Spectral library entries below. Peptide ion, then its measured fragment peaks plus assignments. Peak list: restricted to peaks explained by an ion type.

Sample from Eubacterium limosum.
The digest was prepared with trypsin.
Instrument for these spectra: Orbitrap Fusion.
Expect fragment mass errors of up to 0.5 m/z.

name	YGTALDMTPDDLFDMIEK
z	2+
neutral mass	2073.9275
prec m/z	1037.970
#peak_mz|RelativeIntensity|label
488.31|3|b5-H2O
506.41|4|b5
520.33|4|y4
603.30|5|b6-H2O
621.37|6|b6
635.35|3|y5
734.35|6|b7-H2O
752.36|5|b7
753.33|2|b7+i
782.47|3|y6
835.43|25|b8-H2O
853.40|11|b8
854.50|5|b8+i
895.50|7|y7
1010.57|5|y8
1011.41|3|y8+i
1029.19|15|precursor-H2O²⁺
1180.56|4|b11
1222.65|100|y10
1223.61|36|y10+i
1323.66|40|y11
1324.63|17|y11+i
1440.71|2|b13
1454.69|20|y12
1455.74|9|y12+i
1555.66|5|b14
1569.74|33|y13
1570.73|12|y13+i
1682.75|7|y14
1683.77|3|y14+i
1686.80|3|b15
1781.85|3|b16-H2O
1799.81|3|b16
//
Confidence: 0.99

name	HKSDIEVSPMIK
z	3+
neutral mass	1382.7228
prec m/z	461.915
#peak_mz|RelativeIntensity|label
249.15|9|b2-NH3
355.83|34|b6²⁺
391.31|28|y3
405.27|29|b7²⁺
448.92|17|b8²⁺
456.14|100|precursor-H2O³⁺
468.21|10|b4
488.27|30|y4
489.22|7|y4+i
562.84|16|b10²⁺
575.32|45|y5
674.42|45|y6
675.36|20|y6+i
710.36|21|b6
803.50|17|y7
804.56|6|y7+i
//
Confidence: 0.99

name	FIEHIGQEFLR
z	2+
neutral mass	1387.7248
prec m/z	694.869
#peak_mz|RelativeIntensity|label
233.16|5|a2
261.14|2|b2
288.28|2|y2
362.22|2|a3
390.27|2|b3
435.31|7|y3
499.37|5|a4
500.48|40|y8²⁺
527.30|19|b4
528.29|4|b4+i
555.96|30|y9-H2O²⁺
564.69|22|y9²⁺
612.45|14|y10-H2O²⁺ or a5
621.32|4|y10²⁺
640.41|39|b5
674.36|5|y5-H2O
686.14|14|precursor-H2O²⁺
732.43|2|y6-NH3
749.41|100|y6
750.38|29|y6+i
825.45|4|b7
862.51|38|y7
863.49|13|y7+i
954.49|6|b8
955.48|2|b8+i
999.58|19|y8
1000.59|8|y8+i
1101.56|2|b9
1102.60|2|b9+i
1128.61|14|y9
1129.65|6|y9+i
1214.61|5|b10
1215.67|3|b10+i
//
Confidence: 0.99

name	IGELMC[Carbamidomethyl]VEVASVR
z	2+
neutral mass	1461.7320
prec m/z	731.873
#peak_mz|RelativeIntensity|label
300.18|16|b3
361.27|15|y3
385.29|12|a4
413.38|11|b4
432.32|42|y4
516.28|13|a5
531.30|13|y5
660.28|42|y6
661.33|14|y6+i
759.46|16|y7
919.51|100|y8
920.64|10|y8+i
932.32|32|b8
1050.46|41|y9
1051.48|20|y9+i
1102.58|14|b10
//
Confidence: 0.99

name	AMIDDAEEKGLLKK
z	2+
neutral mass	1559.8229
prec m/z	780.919
#peak_mz|RelativeIntensity|label
508.41|7|y9²⁺
558.41|20|y5
559.27|8|y5+i
566.07|14|y10²⁺
680.16|44|y12²⁺
686.57|15|y6
745.60|32|y13²⁺
746.48|33|b7
771.72|100|precursor-H2O²⁺
815.53|15|y7
875.44|23|b8
944.67|10|y8
1003.49|10|b9
1015.68|22|y9
1016.76|8|y9+i
1130.69|15|y10
1131.76|9|y10+i
1173.66|13|b11
1174.71|8|b11+i
1245.74|15|y11
1246.70|8|y11+i
1286.72|33|b12
1287.72|15|b12+i
1414.80|14|b13
1415.75|15|b13+i
//
Confidence: 0.99